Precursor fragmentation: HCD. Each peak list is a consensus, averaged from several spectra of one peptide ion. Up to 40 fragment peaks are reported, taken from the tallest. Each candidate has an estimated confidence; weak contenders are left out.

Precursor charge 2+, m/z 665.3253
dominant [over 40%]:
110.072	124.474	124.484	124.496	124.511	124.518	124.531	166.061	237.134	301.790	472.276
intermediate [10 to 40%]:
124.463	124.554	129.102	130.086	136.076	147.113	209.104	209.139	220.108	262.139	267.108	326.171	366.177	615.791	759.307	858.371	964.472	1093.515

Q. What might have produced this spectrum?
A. VHENSYQPLDK
Confidence in the match: very strong

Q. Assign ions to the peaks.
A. 110.072 = immonium H | 129.102 = y1-H2O | 130.086 = y1-NH3 | 136.076 = immonium Y | 147.113 = y1 | 209.139 = a2 | 237.134 = b2 | 262.139 = y2 | 267.108 = HE internal | 326.171 = PLD internal | 366.177 = b3 | 472.276 = y4 | 615.791 = y10++ | 858.371 = b7 | 964.472 = y8 | 1093.515 = y9